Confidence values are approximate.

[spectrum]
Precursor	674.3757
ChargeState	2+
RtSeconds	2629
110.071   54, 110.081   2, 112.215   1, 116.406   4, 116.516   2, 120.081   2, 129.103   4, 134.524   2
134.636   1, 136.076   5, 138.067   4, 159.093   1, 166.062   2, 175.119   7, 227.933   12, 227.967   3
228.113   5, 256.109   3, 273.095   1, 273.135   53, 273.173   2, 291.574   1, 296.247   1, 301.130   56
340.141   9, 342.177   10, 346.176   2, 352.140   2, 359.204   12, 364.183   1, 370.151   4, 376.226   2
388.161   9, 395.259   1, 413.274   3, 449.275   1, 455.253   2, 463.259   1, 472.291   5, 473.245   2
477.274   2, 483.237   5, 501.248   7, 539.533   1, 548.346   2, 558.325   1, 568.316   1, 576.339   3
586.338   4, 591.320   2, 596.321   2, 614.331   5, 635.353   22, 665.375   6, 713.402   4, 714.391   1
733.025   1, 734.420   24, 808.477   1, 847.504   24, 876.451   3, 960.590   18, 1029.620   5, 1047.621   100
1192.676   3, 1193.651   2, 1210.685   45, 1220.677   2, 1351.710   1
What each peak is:
175.119 → y(1) +R
359.204 → y(3) +PS
472.291 → y(4) +I
635.353 → y(5) +Y
734.420 → y(6) +V
847.504 → y(7) +L
960.590 → y(8) +L
1047.621 → y(9) +S
1210.685 → y(10) +Y
301.130 → b(2) +HY
388.161 → b(3) +S
501.248 → b(4) +L
614.331 → b(5) +L
713.402 → b(6) +V
342.177 → y(3)-NH3
1029.620 → y(9)-H2O
1192.676 → y(10)-H2O
1193.651 → y(10)-NH3
370.151 → b(3)-H2O
483.237 → b(4)-H2O
596.321 → b(5)-H2O
273.135 → a(2)
586.338 → a(5)
665.375 → parent-H2O 2+
376.226 → LVY internal
413.274 → SLLV internal
477.274 → YSLL internal
110.071 → Imm-H
136.076 → Imm-Y
Best candidate: HYSLLVYIPSR
Assignment confidence: very strong, 99%
Formula: C64H98N16O16
Theoretical neutral mass: 1346.7347 Da
Bonds covered: 9 of 10
Residues whose order the peaks leave open: P9-S10

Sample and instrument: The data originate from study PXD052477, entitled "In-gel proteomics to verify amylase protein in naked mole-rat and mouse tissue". The study covers Mus musculus and Heterocephalus glaber. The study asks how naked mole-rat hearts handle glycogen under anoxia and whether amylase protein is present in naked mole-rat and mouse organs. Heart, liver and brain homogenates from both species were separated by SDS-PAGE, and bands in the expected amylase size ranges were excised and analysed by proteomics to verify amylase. Sample conditions: extract: in-gel tryptic digest. Cleaved with trypsin. The peptide ions were fragmented by HCD; the mass spectrometer was Orbitrap Exploris 480.